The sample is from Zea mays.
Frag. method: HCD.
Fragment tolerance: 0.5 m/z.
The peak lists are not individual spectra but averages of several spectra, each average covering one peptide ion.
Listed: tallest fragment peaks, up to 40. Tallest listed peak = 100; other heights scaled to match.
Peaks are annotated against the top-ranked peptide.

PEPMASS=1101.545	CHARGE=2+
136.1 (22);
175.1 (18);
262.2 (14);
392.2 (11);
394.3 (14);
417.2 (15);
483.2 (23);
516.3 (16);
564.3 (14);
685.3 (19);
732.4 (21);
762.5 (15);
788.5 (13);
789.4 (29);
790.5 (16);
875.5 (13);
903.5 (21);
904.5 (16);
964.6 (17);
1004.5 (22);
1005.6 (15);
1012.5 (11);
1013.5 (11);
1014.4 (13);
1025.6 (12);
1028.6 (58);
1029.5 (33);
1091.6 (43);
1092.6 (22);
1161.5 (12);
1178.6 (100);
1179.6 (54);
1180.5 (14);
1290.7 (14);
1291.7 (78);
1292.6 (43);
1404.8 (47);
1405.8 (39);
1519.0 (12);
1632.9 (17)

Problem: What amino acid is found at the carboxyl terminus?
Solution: That is arginine (R).

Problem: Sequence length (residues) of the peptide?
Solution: It contains 21 residues.

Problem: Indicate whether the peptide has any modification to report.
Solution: No, none to report.

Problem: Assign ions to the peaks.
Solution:
Imm-Y: 136.1
a2 or y1: 175.1
y4: 417.2
y5: 564.3
b6: 685.3
y7: 732.4
y8: 789.4
y8+i: 790.5
y9: 903.5
y10: 1004.5
y10+i: 1005.6
y11: 1091.6
y12-NH3: 1161.5
y12: 1178.6
y12+i: 1179.6
y13: 1291.7
y13+i: 1292.6
y14: 1404.8
y14+i: 1405.8
y16: 1632.9

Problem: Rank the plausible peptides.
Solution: TTYGFDILLSSTNGPAFNAGR
Chance of being right: 99%
Next best: none in contention

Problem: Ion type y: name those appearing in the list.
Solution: y4, y5, y7, y8, y9, y10, y11, y12, y13, y14 and y16.

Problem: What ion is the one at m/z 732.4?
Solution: The ion y7 gives the peak at m/z 732.4; it corresponds to the last 7 residues (PAFNAGR), charge 1+.

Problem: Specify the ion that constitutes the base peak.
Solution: Peak m/z 1178.6 -> y12: the last 12 residues (SSTNGPAFNAGR), charge 1+.

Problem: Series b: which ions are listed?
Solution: b6.